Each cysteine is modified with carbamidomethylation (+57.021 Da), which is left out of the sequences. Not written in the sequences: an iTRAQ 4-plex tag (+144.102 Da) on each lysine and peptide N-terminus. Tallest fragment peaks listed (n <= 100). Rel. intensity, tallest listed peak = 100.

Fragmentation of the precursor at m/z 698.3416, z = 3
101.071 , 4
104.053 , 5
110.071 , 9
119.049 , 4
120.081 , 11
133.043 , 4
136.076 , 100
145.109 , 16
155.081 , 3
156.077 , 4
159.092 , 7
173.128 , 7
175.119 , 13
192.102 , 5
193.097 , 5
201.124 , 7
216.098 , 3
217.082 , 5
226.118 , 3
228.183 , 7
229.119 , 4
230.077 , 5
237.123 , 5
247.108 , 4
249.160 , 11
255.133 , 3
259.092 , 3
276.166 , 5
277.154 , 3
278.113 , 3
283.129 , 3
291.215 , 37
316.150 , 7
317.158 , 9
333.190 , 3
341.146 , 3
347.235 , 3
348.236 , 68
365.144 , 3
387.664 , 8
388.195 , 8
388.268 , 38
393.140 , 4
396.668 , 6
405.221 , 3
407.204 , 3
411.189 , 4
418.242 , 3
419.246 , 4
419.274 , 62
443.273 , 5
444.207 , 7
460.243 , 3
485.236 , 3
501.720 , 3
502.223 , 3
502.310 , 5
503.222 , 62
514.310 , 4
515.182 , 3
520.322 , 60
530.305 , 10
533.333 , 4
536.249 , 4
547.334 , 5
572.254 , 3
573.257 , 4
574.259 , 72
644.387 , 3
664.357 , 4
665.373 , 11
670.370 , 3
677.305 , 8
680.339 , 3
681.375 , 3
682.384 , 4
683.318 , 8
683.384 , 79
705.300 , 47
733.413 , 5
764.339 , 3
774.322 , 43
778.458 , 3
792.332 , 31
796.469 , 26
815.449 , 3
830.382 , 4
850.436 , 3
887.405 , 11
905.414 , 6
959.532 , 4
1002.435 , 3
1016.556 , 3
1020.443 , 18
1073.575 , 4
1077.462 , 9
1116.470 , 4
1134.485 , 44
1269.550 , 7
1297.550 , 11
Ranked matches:
- GDADAMSLDGGYIYTAGK - 99%
Mods: only the fixed ones
Calculated monoisotopic mass: 2092.0027 Da
Error: +0.2 ppm
Backbone bonds with an ion: 16 of 17
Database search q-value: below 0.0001
Source protein: Lactotransferrin (Ltf, P08071)
Observed mass: 2092.003 Da
Annotated peaks: imm M = 104.053, imm Y = 136.076, intact tag = 145.109, internal SL-CO = 173.128, internal SL = 201.124, internal LD = 229.119, internal DGG = 230.077, internal YI-CO = 249.160, internal YI = 277.154, internal GGY = 278.113, y1 = 291.215, internal SLD = 316.150, b2 = 317.158, y5-H2O^2 = 333.190, y2 = 348.236, b3 = 388.195, internal DGGY = 393.140, y3 = 419.274, y4-H2O = 502.310, b4 = 503.222, y4 = 520.322, b5 = 574.259, y5-H2O = 665.373, a6 = 677.305, y5 = 683.384, b6 = 705.300, a7 = 764.339, b7-H2O = 774.322, y6-H2O = 778.458, b7 = 792.332, y6 = 796.469, b8-H2O = 887.405, b8 = 905.414, y7 = 959.532, b9-H2O = 1002.435, y8 = 1016.556, b9 = 1020.443, y9 = 1073.575, b10 = 1077.462, b11-H2O = 1116.470, b11 = 1134.485, a12 = 1269.550, b12 = 1297.550

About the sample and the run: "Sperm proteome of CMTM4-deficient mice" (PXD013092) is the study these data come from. The sample derives from Mus musculus. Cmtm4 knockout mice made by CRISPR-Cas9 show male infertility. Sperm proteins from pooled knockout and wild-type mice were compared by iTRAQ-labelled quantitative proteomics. Recorded for this sample: material: sperm; itraq mix: Cmtm4 knockout and wild type. Proteins were cut into peptides with trypsin. Data acquired on Q Exactive.